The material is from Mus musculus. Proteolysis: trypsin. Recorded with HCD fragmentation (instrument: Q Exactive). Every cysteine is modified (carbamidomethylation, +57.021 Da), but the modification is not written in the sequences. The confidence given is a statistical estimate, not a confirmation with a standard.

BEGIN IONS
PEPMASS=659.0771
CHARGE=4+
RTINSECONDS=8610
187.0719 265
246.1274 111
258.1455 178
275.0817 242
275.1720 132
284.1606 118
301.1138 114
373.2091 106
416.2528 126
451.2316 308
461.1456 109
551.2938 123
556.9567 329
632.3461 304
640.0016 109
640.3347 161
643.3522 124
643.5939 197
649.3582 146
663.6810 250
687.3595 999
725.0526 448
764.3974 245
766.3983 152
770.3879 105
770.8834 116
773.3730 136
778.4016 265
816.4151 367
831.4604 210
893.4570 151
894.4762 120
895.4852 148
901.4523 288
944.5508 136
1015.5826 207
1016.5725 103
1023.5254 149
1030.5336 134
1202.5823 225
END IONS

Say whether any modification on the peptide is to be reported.
None.

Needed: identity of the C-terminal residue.
K (lysine).

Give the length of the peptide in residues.
The peptide is 23 residues long.

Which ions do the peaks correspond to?
275.17 (y2+ +QK); 764.40 (y6+); 901.45 (y7+ +H); 451.23 (y7++); 551.29 (y9++ +SI); 640.00 (y16+++); 663.68 (y17+++ +A); 1030.53 (y18++ +A); 687.36 (y18+++); 725.05 (y19+++ +I); 778.40 (y20+++ +C); 816.42 (y21+++ +N); 187.07 (b2+ +GE); 301.11 (b3+ +N); 461.15 (b4+ +C); 258.15 (y2-NH3+); 632.35 (y5-NH3+); 275.08 (internal NC); 640.33 (y16+++ isotope)

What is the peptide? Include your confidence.
GENCIAAGRLFVEDSIHDQFVQK
How sure: near certain
Not ruled out: none

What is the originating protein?
Cytosolic 10-formyltetrahydrofolate dehydrogenase (Aldh1l1, Q8R0Y6), residues 704 to 726.

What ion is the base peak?
m/z 687.3595 is labelled y18+++, which refers to the last 18 residues (AAGRLFVEDSIHDQFVQK), charge 3+.